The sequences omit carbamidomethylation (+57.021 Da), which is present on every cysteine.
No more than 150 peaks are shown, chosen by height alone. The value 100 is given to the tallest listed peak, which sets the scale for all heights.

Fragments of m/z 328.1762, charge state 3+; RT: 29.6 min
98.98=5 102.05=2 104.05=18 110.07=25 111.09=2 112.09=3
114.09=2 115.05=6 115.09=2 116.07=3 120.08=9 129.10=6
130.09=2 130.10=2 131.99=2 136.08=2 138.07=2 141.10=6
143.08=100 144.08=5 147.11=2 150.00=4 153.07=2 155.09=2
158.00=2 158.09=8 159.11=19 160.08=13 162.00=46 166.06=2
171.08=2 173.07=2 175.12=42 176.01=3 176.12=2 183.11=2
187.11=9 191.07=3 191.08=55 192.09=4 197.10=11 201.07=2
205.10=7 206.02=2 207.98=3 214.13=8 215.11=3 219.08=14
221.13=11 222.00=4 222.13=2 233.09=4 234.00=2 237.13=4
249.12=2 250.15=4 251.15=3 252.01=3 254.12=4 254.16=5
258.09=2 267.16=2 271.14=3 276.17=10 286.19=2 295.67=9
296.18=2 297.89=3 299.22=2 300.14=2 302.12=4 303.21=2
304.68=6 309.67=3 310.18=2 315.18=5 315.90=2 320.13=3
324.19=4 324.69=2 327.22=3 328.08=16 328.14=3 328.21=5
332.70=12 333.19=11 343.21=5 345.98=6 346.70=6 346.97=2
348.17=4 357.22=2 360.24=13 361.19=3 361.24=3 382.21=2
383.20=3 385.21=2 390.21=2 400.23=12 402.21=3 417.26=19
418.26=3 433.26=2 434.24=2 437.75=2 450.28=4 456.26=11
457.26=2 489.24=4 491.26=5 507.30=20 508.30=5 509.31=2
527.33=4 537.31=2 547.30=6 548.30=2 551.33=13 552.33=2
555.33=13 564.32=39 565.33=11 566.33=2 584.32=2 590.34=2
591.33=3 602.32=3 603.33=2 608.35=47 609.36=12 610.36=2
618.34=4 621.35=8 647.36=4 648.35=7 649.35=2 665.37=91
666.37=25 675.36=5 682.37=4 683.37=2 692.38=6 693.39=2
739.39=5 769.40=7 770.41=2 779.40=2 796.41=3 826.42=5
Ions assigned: 175.12 [y(1) +R] | 417.26 [y(2) +K[+114.0429]] | 564.32 [y(3) +F] | 665.37 [y(4) +T] | 333.19 [y(4)^2+] | 796.41 [y(5) +M] | 187.11 [b(2) +VS] | 158.09 [y(1)-NH3] | 400.23 [y(2)-NH3] | 547.30 [y(3)-NH3] | 647.36 [y(4)-H2O] | 648.35 [y(4)-NH3] | 324.19 [y(4)-H2O^2+] | 300.14 [b(3)-H2O] | 159.11 [a(2)] | 302.12 [internal-SMT-H2O] | 320.13 [internal-SMT] | 491.26 [internal-TFK[+114.0429]] | 104.05 [imm M] | 112.09 [imm R-NH3] | 120.08 [imm F] | 176.12 [y(1) isotope] | 324.69 [y(4)-H2O^2+ isotope] | 418.26 [y(2) isotope] | 565.33 [y(3) isotope] | 566.33 [y(3) 2nd isotope] | 666.37 [y(4) isotope]
Candidate peptides:
- VSMTFK[+114.0429]R - 0.99
Modified residues: a diglycine remnant of ubiquitin on K6 | Molecular formula: C42H71N13O12S | Monoisotopic mass: 981.5066 Da | Explained intensity: 32% | Bond coverage: 5 of 6 | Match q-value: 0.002 | Protein match: Lysosomal-associated transmembrane protein 4A (Laptm4a, Q60961) | Residues: 2-8 | Protein's organism: Mus musculus | Observed mass: 981.507 Da

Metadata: The biological source of the sample is Mus musculus. Sample details: material: tibialis anterior muscle (pooled); extract: diGly (K-ε-GG) ubiquitin remnant peptide enrichment. enzyme=trypsin. Acquired on Orbitrap Fusion Lumos with HCD.